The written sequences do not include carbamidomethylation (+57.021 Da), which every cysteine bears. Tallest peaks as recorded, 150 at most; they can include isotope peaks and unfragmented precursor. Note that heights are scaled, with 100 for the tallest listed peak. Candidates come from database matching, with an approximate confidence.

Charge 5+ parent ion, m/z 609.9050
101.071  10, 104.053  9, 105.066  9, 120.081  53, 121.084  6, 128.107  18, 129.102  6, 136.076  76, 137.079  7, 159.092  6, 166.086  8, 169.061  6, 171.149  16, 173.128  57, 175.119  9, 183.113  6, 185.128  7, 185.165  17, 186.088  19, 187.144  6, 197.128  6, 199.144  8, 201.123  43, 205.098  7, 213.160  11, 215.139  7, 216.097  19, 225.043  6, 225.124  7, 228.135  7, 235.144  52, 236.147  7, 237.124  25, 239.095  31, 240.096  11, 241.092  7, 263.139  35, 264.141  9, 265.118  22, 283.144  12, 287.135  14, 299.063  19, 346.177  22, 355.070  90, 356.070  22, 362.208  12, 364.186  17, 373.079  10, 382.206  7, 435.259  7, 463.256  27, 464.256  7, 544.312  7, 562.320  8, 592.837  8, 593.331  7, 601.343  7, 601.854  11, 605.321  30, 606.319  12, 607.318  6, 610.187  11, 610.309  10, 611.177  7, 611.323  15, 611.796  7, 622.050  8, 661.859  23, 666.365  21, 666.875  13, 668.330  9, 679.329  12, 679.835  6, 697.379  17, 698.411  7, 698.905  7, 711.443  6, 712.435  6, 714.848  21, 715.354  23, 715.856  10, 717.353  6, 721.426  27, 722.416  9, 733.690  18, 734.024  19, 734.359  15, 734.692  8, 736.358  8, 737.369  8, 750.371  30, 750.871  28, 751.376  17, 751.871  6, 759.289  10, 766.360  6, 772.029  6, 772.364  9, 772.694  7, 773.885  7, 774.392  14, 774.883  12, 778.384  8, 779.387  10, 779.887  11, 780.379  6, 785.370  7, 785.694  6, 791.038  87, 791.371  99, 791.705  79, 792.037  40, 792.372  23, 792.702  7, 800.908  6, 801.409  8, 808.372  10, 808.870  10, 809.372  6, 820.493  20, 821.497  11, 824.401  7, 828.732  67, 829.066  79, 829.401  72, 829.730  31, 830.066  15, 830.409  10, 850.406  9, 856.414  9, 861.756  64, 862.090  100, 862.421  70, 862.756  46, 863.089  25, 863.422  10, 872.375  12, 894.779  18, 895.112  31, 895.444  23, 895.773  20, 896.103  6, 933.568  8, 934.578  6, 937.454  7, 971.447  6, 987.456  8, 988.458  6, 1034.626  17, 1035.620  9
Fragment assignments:
  101.071 imm Q
  104.053 imm M
  120.081 imm F
  121.084 imm F M+1
  136.076 imm Y
  137.079 imm Y M+1
  159.092 imm W
  173.128 a2
  183.113 b2-18
  201.123 b2
  346.177 b3-18
  364.186 b3
  435.259 a4
  463.256 b4
  464.256 b4 M+1
  544.312 b5-18
  562.320 b5
  679.329 y10^2
  679.835 y10^2 M+1
  714.848 y11^2
  715.354 y11^2 M+1
  715.856 y11^2 M+2
  717.353 b13^2
  733.690 y18^3
  734.024 y18^3 M+1
  734.359 y18^3 M+2
  734.692 y18^3 M+3
  750.371 y12^2
  750.871 y12^2 M+1
  751.376 y12^2 M+2
  751.871 y12^2 M+3
  772.029 y19^3
  772.364 y19^3 M+1
  772.694 y19^3 M+2
  773.885 b14^2
  791.038 y20^3
  791.371 y20^3 M+1
  791.705 y20^3 M+2
  792.037 y20^3 M+3
  828.732 y21^3
  829.066 y21^3 M+1
  829.401 y21^3 M+2
  829.730 y21^3 M+3
  861.756 y22^3
  862.090 y22^3 M+1
  862.421 y22^3 M+2
  862.756 y22^3 M+3
  894.779 y23^3
  895.112 y23^3 M+1
  895.444 y23^3 M+2
  895.773 y23^3 M+3
Peptide: VTYVVIGDGRDEEIAAKQHN(+0.98)MPFWRI
Assignment confidence: about even, 50%
Also possible: VTYVVIGDGRDEEIAAKQ(+0.98)HNMPFWRI, about even, 40%

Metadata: Species sampled: Homo sapiens. Conditions of this sample: strain: Jurkat; extract: K-GG peptide immunoprecipitation; method: SILAC triple labelling (light/medium/heavy), basic reversed-phase fractionation; fraction: basic reversed-phase fraction 3. The fragments were produced by HCD.